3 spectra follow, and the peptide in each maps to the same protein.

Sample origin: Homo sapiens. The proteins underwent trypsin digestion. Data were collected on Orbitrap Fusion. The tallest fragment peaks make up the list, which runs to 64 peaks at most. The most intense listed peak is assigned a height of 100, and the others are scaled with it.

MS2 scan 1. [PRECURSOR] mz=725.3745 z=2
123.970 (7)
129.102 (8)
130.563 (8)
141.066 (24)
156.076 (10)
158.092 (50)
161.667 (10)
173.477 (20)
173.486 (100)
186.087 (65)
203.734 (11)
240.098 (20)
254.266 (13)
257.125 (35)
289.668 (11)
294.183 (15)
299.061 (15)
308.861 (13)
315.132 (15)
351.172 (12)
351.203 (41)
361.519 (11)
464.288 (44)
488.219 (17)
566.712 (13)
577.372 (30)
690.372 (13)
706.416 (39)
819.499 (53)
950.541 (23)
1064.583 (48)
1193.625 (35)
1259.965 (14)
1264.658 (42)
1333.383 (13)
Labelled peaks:
129.102 y(1)-H2O
158.092 a(2)
186.087 b(2)
240.098 b(3)-NH3
257.125 b(3)
294.183 y(2)
315.132 internal AEN
351.203 y(3)
464.288 y(4)
488.219 internal ENML
577.372 y(5)
706.416 y(6)
819.499 y(7)
950.541 y(8)
1064.583 y(9)
1193.625 y(10)
1264.658 y(11)
Matches:
* NAAENMLEILGFK (confidence 99%)

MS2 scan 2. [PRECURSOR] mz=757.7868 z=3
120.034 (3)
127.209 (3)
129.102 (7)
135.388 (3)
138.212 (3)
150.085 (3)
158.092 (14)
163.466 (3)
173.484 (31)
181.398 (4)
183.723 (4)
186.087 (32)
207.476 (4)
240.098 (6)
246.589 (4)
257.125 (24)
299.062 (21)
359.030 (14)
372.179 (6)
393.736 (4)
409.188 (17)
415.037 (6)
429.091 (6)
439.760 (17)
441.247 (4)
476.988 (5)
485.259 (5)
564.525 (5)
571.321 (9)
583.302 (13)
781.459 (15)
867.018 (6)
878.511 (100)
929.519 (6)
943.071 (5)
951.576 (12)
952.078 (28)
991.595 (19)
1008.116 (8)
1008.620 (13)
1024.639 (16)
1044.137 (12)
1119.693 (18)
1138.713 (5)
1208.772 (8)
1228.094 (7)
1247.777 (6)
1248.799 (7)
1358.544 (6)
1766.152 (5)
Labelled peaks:
158.092 a(2)
186.087 b(2)
240.098 b(3)-NH3
257.125 b(3)
372.179 internal LEE
439.760 y(8) 2+
441.247 b(5)
485.259 internal LEEL
571.321 y(5)
781.459 y(7)
878.511 y(8)
943.071 y(17)-NH3 2+
951.576 y(17) 2+
991.595 y(9)
1008.116 y(18) 2+
1008.620 y(18) 2+ isotope
1119.693 y(10)
1247.777 y(11)
Matches:
* NAAIAVLEELKKLPPLPAVER (confidence 99%)

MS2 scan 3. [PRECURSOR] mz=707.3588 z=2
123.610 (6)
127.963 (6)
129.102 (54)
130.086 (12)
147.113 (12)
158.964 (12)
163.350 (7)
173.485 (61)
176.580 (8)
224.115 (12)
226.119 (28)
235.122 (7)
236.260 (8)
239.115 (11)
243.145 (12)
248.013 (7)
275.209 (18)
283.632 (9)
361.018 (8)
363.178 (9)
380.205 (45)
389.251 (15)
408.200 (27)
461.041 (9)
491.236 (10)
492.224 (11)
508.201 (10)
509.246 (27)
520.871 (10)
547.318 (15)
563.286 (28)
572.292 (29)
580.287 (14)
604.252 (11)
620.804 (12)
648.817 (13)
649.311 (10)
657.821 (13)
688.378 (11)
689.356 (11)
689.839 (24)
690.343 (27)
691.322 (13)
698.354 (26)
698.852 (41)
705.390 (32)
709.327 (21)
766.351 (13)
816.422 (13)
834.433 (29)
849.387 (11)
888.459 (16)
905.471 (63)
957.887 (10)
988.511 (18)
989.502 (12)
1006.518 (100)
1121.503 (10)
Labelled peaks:
129.102 a(2)
130.086 y(1)-NH3
147.113 y(1)
239.115 internal HT
243.145 a(3)
275.209 y(2)
380.205 a(4)
389.251 y(3)
408.200 b(4)
491.236 b(5)-H2O
492.224 b(5)-NH3
509.246 b(5)
547.318 y(5)
563.286 y(11)-H2O 2+
572.292 y(11) 2+
580.287 b(6)
620.804 y(12)-NH3 2+
648.817 y(13)-H2O 2+
649.311 y(13)-NH3 2+
657.821 y(13) 2+
691.322 b(7)-H2O
698.354 parent-H2O 2+
698.852 parent-NH3 2+
705.390 y(7)
709.327 b(7)
766.351 b(8)
816.422 y(8)-H2O
834.433 y(8)
849.387 b(9)-H2O
905.471 y(9)
988.511 y(10)-H2O
1006.518 y(10)
1121.503 b(12)-H2O
Matches:
* VGNHTAEGTGTNKK (confidence 99%)

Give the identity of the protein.
Double-stranded RNA-binding protein Staufen homolog 1 (STAU1, O95793).

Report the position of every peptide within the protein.
NAAIAVLEELKKLPPLPAVER (240-260), VGNHTAEGTGTNKK (325-338), NAAENMLEILGFK (343-355).

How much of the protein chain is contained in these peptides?
8% of the protein: 48 of 577 residues.